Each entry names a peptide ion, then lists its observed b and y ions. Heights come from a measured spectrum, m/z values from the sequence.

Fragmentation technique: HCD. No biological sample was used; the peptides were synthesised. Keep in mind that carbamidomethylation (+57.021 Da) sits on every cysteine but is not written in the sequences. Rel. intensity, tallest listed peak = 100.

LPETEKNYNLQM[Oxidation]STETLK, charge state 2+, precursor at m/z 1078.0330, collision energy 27
147.113(10.3) [y1]
211.144(14.3) [b2]
260.197(23.6) [y2]
340.187(17.8) [b3]
361.245(51.3) [y3]
441.234(21.6) [b4]
490.287(25.7) [y4]
570.277(57.2) [b5]
591.335(11.8) [y5]
678.367(43.7) [y6]
698.372(66.7) [b6]
793.398(19.5) [y13^2]
812.415(36.0) [b7]
825.402(35.8) [y7]
908.443(57.4) [y15^2]
948.438(24.5) [b16^2]
953.461(41.6) [y8]
972.965(35.5) [y16^2]
975.478(44.0) [b8]
1004.980(19.1) [b17^2]
1021.491(100.0) [y17^2]
1066.545(17.1) [y9]
1089.521(21.0) [b9]
1180.588(44.0) [y10]
1202.605(46.4) [b10]
1330.664(27.3) [b11]
1343.651(37.8) [y11]
1457.694(64.0) [y12]
1477.699(19.8) [b12]
1564.731(11.5) [b13]
1585.789(47.8) [y13]

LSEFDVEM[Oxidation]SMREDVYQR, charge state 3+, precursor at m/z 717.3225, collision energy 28
175.119(20.3) [y1]
201.123(36.5) [b2]
330.166(7.1) [b3]
565.309(21.0) [y4]
592.261(9.4) [b5]
665.798(25.4) [y10^2]
730.319(73.8) [y11^2]
779.853(41.3) [y12^2]
837.367(94.8) [y13^2]
910.901(85.0) [y14^2]
975.422(100.0) [y15^2]
1018.938(97.3) [y16^2]

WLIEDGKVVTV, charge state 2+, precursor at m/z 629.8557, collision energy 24
118.086(5.4) [y1]
219.134(49.8) [y2]
300.171(82.9) [b2]
318.202(4.1) [y3]
413.255(19.1) [b3]
480.274(6.7) [y9^2]
520.792(5.8) [b9^2]
542.297(6.7) [b4]
571.316(19.1) [b10^2]
602.387(11.2) [y6]
657.324(3.8) [b5]
717.414(20.5) [y7]
846.457(48.6) [y8]
941.509(14.3) [b8]
959.541(100.0) [y9]
1040.578(45.1) [b9]
1072.625(10.3) [y10]
1141.625(6.2) [b10]

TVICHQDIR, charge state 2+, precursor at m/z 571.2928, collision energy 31
175.119(12.5) [y1]
201.123(40.2) [b2]
288.203(100.0) [y2]
314.207(7.0) [b3]
334.677(10.2) [y5^2]
403.230(5.1) [y3]
414.693(20.8) [y6^2]
471.235(35.4) [y7^2]
474.238(2.3) [b4]
520.769(5.9) [y8^2]
531.289(16.9) [y4]
611.297(3.7) [b5]
668.347(38.8) [y5]
739.356(4.4) [b6]
828.378(58.2) [y6]
854.383(27.2) [b7]
941.462(60.7) [y7]
967.467(0.9) [b8]